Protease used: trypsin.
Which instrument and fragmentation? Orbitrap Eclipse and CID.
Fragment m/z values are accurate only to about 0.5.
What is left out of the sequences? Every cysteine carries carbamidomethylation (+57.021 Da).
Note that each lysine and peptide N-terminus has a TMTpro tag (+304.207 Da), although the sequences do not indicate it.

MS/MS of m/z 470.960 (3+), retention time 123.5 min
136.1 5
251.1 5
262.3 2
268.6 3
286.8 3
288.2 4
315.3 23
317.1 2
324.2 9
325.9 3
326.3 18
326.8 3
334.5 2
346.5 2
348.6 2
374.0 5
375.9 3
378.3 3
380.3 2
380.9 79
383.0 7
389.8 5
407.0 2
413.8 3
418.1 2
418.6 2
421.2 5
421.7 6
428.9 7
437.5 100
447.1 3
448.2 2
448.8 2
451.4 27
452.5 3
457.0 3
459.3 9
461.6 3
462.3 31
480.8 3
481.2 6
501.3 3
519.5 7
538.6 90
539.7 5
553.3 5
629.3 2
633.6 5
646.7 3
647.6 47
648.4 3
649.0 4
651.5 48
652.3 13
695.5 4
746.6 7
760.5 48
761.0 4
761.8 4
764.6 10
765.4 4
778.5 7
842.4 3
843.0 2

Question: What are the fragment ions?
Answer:
y2 +LR: 288.2
y3 +Y: 451.4
y4 +S: 538.6
y5 +L: 651.5
y5++: 326.3
y6 +I: 764.6
y6++: 383.0
b2 +LT: 519.5
b3 +Q: 647.6
b3++: 324.2
b4 +I: 760.5
b4++: 380.9
b5++ +L: 437.5
imm(Y): 136.1
y3 M+1: 452.5
y4 M+1: 539.7
b3 M+1: 648.4
y5 M+1: 652.3
y6 M+1: 765.4

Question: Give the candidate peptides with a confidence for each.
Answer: LTQILSYLR (high)

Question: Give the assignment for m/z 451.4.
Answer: The m/z 451.4 peak is y3, meaning the last 3 residues (YLR), charge 1+.